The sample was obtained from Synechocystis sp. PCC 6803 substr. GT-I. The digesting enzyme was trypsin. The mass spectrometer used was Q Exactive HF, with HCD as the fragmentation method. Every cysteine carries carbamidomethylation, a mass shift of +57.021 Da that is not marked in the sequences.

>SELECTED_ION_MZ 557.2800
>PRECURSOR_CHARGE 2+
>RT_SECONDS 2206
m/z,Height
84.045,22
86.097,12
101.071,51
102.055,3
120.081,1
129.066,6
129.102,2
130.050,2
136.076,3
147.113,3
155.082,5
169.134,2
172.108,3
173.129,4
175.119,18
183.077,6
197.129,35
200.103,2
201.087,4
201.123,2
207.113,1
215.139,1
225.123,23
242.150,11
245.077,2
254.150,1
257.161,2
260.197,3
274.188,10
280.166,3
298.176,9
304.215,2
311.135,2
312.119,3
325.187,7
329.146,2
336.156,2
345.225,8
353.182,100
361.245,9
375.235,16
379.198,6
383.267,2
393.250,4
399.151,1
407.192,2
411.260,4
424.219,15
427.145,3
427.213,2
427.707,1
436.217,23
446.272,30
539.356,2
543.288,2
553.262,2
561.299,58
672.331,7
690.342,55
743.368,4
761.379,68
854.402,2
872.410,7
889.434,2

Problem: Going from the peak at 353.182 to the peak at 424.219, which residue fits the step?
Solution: Taking the difference yields 71.037, in agreement with alanine (A), residue mass 71.037.

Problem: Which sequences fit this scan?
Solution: (pyro)-QLQAEDATVR
Probability: 0.99

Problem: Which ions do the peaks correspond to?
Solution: 175.119 (y1 +R) | 274.188 (y2 +V) | 375.235 (y3 +T) | 446.272 (y4 +A) | 561.299 (y5 +D) | 690.342 (y6 +E) | 761.379 (y7 +A) | 889.434 (y8 +Q) | 225.123 (b2 +(pyro)-QL) | 353.182 (b3 +Q) | 424.219 (b4 +A) | 553.262 (b5 +E) | 257.161 (y2-NH3) | 543.288 (y5-H2O) | 672.331 (y6-H2O) | 743.368 (y7-H2O) | 872.410 (y8-NH3) | 436.217 (y8-H2O^2) | 207.113 (b2-H2O) | 336.156 (b3-NH3) | 407.192 (b4-NH3) | 84.045 (a1) | 197.129 (a2) | 325.187 (a3) | 172.108 (int QA-CO) | 173.129 (int TV-CO) | 183.077 (int AE-H2O) | 200.103 (int QA) | 201.087 (int AE) | 201.123 (int TV) | 242.150 (int LQ) | 245.077 (int ED) | 311.135 (int QAE-H2O) | 329.146 (int QAE) | 86.097 (imm. L/I) | 101.071 (imm. Q) | 102.055 (imm. E)